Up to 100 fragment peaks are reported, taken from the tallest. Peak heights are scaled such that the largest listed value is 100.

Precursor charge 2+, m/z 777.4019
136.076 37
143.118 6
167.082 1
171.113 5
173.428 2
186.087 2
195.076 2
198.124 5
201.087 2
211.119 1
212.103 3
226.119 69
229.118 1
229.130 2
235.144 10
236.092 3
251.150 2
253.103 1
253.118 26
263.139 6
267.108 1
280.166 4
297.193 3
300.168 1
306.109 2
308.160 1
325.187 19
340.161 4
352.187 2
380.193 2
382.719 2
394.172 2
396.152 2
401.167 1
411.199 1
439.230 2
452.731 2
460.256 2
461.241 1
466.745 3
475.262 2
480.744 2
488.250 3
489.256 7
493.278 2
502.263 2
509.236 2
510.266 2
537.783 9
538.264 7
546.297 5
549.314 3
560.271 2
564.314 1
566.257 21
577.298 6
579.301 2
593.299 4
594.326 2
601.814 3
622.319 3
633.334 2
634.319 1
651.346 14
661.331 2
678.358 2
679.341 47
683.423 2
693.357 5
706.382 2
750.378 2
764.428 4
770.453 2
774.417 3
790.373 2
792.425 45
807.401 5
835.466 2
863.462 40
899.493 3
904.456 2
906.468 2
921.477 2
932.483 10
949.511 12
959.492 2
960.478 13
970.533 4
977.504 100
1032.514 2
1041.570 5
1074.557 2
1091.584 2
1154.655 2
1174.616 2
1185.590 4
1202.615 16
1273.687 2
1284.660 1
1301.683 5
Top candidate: AVEEHLIANPQVYA, 99%
Calculated monoisotopic mass: 1552.7886 Da | Error: +0.4 ppm | Share of listed intensity explained: 83% | Backbone bonds with an ion: 9 of 13 | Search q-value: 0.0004 | Source protein: Bet v I/Major latex protein domain-containing protein (BVRB_7g165090, A0A0J8C0U2)
Assigned peaks: 253.118 -> y(2), 352.187 -> y(3), 577.298 -> y(5), 171.113 -> b(2), 566.257 -> b(5), 679.341 -> b(6), 792.425 -> b(7), 863.462 -> b(8), 977.504 -> b(9), 489.256 -> b(9)++, 1074.557 -> b(10), 537.783 -> b(10)++, 1202.615 -> b(11), 601.814 -> b(11)++, 1301.683 -> b(12), 651.346 -> b(12)++, 560.271 -> y(5)-NH3, 661.331 -> b(6)-H2O, 774.417 -> b(7)-H2O, 959.492 -> b(9)-H2O, 960.478 -> b(9)-NH3, 480.744 -> b(9)-NH3++, 1185.590 -> b(11)-NH3, 593.299 -> b(11)-NH3++, 1284.660 -> b(12)-NH3, 143.118 -> a(2), 538.264 -> a(5), 764.428 -> a(7), 835.466 -> a(8), 949.511 -> a(9), 1174.616 -> a(11), 1273.687 -> a(12), 186.087 -> internal-AN, 198.124 -> internal-PQ-CO, 212.103 -> internal-NP, 226.119 -> internal-PQ, 229.118 -> internal-VE, 235.144 -> internal-VY-CO, 251.150 -> internal-HL, 263.139 -> internal-VY, 267.108 -> internal-EH, 325.187 -> internal-PQV, 340.161 -> internal-NPQ, 380.193 -> internal-EHL, 396.152 -> internal-EEH, 411.199 -> internal-ANPQ, 439.230 -> internal-NPQV, 488.250 -> internal-PQVY, 493.278 -> internal-EHLI, 509.236 -> internal-EEHL, 136.076 -> immonium Y

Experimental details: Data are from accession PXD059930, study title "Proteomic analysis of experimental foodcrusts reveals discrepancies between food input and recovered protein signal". Foodcrust extracted in 6 M GuHCl, reduced/alkylated (TCEP/CAA), SP3 bead clean-up, trypsin digestion, C18 ZipTip desalting; nanoLC C18 on Orbitrap Fusion, positive mode DDA top12, HCD. Protease: trypsin. The mass spectrometer used was Orbitrap Fusion, with HCD as the fragmentation method.